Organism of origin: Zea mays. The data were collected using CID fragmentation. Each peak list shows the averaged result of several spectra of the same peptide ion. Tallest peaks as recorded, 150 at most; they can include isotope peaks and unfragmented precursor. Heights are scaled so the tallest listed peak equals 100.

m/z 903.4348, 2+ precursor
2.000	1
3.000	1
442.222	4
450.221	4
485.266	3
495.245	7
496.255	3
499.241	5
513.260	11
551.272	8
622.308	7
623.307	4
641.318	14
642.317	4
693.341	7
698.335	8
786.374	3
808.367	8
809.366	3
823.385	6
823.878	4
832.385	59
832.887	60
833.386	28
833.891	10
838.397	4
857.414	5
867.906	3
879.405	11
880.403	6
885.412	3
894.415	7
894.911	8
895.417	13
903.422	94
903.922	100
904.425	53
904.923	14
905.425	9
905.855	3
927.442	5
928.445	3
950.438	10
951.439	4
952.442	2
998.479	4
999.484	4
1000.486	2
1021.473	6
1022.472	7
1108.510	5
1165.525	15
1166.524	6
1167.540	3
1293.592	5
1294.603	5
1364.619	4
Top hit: AAPTTAQGSAAADAATSTSR [0.99]
Modifications: none
Elemental formula: C71H120N24O31
Intensity explained: 97%
Bonds covered: 14 of 19
Stretches of unproven order: P3-T5, S17-R20
Annotation: 442.222 [b5]; 450.221 [y4]; 485.266 [a6]; 495.245 [b6-H2O]; 496.255 [b6-H2O 13C]; 499.241 [PTTAQ internal]; 513.260 [b6]; 551.272 [y5]; 622.308 [y6]; 623.307 [y6 13C]; 641.318 [b7]; 642.317 [b7 13C]; 693.341 [y7]; 698.335 [b8]; 808.367 [y8]; 809.366 [y8 13C]; 823.385 [y18-H2O^2]; 823.878 [y18-H2O^2 13C]; 832.385 [y18^2]; 832.887 [y18^2 13C]; 833.386 [y18^2 13C2]; 833.891 [y18^2 13C3]; 838.397 [b10-H2O]; 867.906 [y19^2]; 879.405 [y9]; 880.403 [y9 13C]; 894.415 [prec-H2O^2]; 894.911 [prec-H2O^2 13C]; 895.417 [prec-H2O^2 13C2]; 903.422 [prec^2]; 903.922 [prec^2 13C]; 904.425 [prec^2 13C2]; 904.923 [prec^2 13C3]; 927.442 [b11]; 928.445 [b11 13C]; 950.438 [y10]; 951.439 [y10 13C]; 952.442 [y10 13C2]; 998.479 [b12]; 999.484 [b12 13C]; 1000.486 [b12 13C2]; 1021.473 [y11]; 1022.472 [y11 13C]; 1108.510 [y12]; 1165.525 [y13]; 1166.524 [y13 13C]; 1167.540 [y13 13C2]; 1293.592 [y14]; 1294.603 [y14 13C]; 1364.619 [y15]